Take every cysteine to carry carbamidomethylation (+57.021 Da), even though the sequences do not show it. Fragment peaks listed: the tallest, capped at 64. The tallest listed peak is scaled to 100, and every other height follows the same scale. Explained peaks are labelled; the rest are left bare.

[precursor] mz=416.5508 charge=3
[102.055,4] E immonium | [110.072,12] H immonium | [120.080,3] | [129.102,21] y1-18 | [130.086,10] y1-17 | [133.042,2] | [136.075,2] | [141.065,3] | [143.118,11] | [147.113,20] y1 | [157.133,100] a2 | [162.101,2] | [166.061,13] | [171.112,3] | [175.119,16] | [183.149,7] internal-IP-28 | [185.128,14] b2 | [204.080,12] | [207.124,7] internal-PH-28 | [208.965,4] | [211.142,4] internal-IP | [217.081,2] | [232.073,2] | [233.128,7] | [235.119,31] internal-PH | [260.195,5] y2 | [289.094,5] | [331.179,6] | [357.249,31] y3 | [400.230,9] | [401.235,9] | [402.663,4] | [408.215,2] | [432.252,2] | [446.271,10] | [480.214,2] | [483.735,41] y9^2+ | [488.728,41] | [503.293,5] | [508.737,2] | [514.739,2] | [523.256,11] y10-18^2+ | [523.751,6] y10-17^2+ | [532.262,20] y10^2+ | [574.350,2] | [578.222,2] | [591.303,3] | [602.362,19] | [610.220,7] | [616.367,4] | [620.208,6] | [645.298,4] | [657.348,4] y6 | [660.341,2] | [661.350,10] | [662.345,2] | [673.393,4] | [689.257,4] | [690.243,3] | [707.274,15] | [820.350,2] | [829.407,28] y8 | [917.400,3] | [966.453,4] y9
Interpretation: AIPHGDNGEPIK
Confidence: 0.99
Elemental formula: C54H86N16O18 | Intensity explained: 58% | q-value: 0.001

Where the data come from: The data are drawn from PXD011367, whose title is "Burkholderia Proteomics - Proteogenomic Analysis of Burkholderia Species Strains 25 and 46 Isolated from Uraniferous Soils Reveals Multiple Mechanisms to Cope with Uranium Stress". The biological material was derived from Burkholderia sp. H5.7(2011). Recorded for this sample: strain: SRS-46; genome: SAMN08567954; material: cells; treatment: untreated (no uranium); dose: 0 µM uranium; time: 1 day; medium: 4 M medium with 0.04% yeast extract. Proteolysis was carried out with trypsin. MS used: Q Exactive.